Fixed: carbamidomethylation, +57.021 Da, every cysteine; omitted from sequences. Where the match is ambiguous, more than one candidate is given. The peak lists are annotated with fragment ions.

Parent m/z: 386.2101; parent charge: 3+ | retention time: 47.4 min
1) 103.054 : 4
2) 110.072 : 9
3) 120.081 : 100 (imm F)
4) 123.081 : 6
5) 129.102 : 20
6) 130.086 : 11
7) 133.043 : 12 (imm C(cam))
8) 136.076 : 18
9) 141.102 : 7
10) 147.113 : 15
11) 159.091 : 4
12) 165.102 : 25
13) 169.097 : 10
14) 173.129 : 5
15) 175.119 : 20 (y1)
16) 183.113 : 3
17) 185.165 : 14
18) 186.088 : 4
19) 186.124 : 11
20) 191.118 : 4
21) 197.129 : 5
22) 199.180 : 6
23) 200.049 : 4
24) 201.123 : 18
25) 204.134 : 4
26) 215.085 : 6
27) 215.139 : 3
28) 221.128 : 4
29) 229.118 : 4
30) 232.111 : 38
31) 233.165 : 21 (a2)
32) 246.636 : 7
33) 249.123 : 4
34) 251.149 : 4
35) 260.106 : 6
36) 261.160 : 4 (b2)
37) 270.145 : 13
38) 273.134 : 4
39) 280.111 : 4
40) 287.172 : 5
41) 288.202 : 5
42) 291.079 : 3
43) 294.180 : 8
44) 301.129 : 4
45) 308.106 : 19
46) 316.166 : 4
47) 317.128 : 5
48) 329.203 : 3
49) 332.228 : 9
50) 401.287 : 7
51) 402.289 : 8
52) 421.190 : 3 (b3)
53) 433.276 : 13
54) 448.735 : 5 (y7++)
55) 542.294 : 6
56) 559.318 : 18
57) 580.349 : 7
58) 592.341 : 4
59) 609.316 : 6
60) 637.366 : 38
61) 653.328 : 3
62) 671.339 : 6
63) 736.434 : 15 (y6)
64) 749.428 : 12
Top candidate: IFCFILSTR, probability 80%

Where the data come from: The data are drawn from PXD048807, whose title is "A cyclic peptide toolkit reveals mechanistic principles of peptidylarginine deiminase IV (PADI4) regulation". The analysed material came from Mus musculus. Experimental condition: strain: E14 mouse embryonic stem cells; material: cell lysate; genotype: stable expression of human PADI4; extract: cyclic peptide pull-down. Digestion was done with trypsin. These are HCD spectra acquired on Q Exactive.